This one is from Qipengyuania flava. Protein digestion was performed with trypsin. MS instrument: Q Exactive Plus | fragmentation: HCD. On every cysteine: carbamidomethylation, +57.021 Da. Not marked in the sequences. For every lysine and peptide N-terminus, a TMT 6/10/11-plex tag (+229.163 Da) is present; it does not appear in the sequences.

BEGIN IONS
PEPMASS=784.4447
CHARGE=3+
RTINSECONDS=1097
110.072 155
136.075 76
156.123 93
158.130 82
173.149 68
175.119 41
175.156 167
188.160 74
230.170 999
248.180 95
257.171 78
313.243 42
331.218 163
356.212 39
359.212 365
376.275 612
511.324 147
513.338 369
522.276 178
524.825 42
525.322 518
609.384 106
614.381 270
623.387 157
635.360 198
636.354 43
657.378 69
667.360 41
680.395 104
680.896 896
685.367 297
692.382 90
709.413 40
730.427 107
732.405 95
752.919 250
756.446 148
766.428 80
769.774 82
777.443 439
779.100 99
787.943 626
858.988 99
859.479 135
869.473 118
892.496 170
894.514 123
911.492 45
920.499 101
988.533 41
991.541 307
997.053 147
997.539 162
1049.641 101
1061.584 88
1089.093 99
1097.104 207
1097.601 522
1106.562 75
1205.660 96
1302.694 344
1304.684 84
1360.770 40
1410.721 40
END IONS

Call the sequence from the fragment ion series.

With m/z 784.4447 and charge 3+, the precursor has a neutral mass of 2350.312 Da.

y series, read from the C-terminus, beginning at water plus a proton (19.018):
y1 376.275: +357.257 = K(+229.16)
y2 513.338: +137.063 = H
y3 614.381: +101.043 = T
y4 777.443: +163.062 = Y
y6 991.541: +214.098 = a gap that may be D + V (this step gives no order)
y7 1106.562: +115.021 = D
y9 1302.694: +196.132 = a gap that may be P + V (this step gives no order)
From the last y ion to the whole peptide (MH+): 1048.63 = residues left unassigned

The b-ion series, read from the N-terminus, with a start of 1.007 (one proton):
b1 359.212: +358.205 = E with the terminal +229.16
b2 522.276: +163.064 = Y
b3 635.360: +113.084 = L/I
b4 692.382: +57.022 = G
b5 1049.641: +357.259 = K(+229.16)
b? 1360.770: +311.129 = residues left unassigned

Putting the steps together: EYLGK<196.132>D<214.098>YTHK. This is not a full sequence. Read L as L or I.

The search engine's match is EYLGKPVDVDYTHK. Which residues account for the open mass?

PV weighs 196.121, for the gap of 196.132.
VD weighs 214.095, for the gap of 214.098.
Calculated mass 2350.314 Da; observed 2350.312 Da.

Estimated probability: 99%
Matched peaks: imm. H at 110.072; imm. Y at 136.075; whole tag at 230.170; y2 2+ at 257.171; a1 at 331.218; b1 at 359.212; y1 at 376.275; y2 at 513.338; b2 at 522.276; b5 2+ at 525.322; y3 at 614.381; b7 2+ at 623.387; b3 at 635.360; b8 2+ at 680.896; b4 at 692.382; b9 2+ at 730.427; y4 at 777.443; b10 2+ at 787.943; y11 2+ at 858.988; b11 2+ at 869.473; b12-NH3 2+ at 911.492; b13 2+ at 988.533; y6 at 991.541; y13 2+ at 997.053; b5 at 1049.641; y7 at 1106.562; y9 at 1302.694; b8 at 1360.770